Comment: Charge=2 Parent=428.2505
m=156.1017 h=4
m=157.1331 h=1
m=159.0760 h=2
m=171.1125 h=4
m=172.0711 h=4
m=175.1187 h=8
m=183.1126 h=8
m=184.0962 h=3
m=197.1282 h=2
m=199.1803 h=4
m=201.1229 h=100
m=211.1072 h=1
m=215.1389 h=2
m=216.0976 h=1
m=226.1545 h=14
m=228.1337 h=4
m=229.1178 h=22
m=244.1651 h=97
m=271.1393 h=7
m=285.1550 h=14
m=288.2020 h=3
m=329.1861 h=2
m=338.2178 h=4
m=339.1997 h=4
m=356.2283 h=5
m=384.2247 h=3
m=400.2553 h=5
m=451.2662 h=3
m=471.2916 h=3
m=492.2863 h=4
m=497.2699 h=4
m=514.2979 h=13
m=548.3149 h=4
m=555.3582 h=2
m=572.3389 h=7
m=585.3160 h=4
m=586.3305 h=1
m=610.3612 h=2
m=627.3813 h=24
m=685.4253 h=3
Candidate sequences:
* DLLNGVPK | 99%
Modified residues: none
Precursor mass error: +0.3 ppm
Bond coverage: 4 of 7
Protein's organism: Ruegeria pomeroyi
Precursor neutral mass: 854.486 Da
Residues the ladder does not order: D1-L2, G5-V6, P7-K8
Peak identities: 244.1651 [y(2)] | 400.2553 [y(4)] | 514.2979 [y(5)] | 627.3813 [y(6)] | 229.1178 [b(2)] | 226.1545 [y(2)-H2O] | 497.2699 [y(5)-NH3] | 610.3612 [y(6)-NH3] | 211.1072 [b(2)-H2O] | 201.1229 [a(2)] | 172.0711 [NG internal] | 197.1282 [VP internal] | 228.1337 [LN internal] | 271.1393 [NGV internal] | 285.1550 [LNG internal] | 384.2247 [LNGV internal]

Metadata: The study covers Alteromonas macleodii and Ruegeria pomeroyi DSS-3. The sample: strain: DSS-3; material: cells; medium: acetate. Proteolysis was carried out with trypsin. MS/MS acquired on Orbitrap Fusion.